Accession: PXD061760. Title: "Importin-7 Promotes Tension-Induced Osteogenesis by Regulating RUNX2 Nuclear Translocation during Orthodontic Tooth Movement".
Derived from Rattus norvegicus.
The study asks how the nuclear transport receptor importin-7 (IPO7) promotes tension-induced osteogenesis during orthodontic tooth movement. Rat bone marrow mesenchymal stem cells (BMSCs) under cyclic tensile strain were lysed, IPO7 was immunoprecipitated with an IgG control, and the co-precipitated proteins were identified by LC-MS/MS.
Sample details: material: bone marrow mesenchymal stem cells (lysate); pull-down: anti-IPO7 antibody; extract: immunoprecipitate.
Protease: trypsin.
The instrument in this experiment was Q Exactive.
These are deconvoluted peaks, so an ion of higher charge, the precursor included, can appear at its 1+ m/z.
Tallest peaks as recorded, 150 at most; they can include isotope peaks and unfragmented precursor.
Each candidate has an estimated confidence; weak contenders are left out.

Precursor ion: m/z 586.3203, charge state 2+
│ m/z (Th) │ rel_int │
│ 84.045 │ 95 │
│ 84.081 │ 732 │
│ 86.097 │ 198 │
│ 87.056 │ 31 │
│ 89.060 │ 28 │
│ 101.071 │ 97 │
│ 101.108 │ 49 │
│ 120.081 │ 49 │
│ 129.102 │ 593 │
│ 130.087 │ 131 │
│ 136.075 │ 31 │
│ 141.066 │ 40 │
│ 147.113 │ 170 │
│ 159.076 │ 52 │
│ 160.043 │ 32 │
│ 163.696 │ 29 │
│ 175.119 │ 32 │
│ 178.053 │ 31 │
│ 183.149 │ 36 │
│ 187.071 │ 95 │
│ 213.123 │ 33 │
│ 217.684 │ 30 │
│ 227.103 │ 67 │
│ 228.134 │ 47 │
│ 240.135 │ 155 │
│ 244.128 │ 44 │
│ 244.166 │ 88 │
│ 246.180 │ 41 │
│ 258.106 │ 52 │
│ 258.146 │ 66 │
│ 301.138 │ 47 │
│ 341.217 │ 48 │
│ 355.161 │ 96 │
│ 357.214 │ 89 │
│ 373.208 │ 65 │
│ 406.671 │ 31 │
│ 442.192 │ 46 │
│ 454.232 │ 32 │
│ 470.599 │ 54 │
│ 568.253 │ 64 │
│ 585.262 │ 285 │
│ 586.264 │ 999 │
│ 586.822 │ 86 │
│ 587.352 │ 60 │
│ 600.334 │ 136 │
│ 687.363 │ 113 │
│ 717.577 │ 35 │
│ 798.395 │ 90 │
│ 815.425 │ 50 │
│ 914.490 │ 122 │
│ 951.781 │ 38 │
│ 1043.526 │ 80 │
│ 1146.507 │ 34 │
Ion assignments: 147.113 is y1 +K | 246.180 is y2 +V | 600.334 is y5 +PEQ | 687.363 is y6 +S | 815.425 is y7 +Q | 914.490 is y8 +V | 1043.526 is y9 +E | 258.146 is b2 +KE | 357.214 is b3 +V | 798.395 is b7 | 129.102 is y1-H2O | 130.087 is y1-NH3 | 240.135 is b2-H2O | 101.108 is a1 | 355.161 is int(PEQ) | 442.192 is int(QSPE) | 84.045 is Imm-E-H2O | 84.081 is Imm-K-NH3 | 101.071 is Imm-Q
Interpretation: KEVQSPEQVK 99%
PTMs: none; Theoretical neutral mass: 1170.6245 Da; Mass error: +1.4 ppm; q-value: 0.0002; Order not shown by the fragments: P6-E7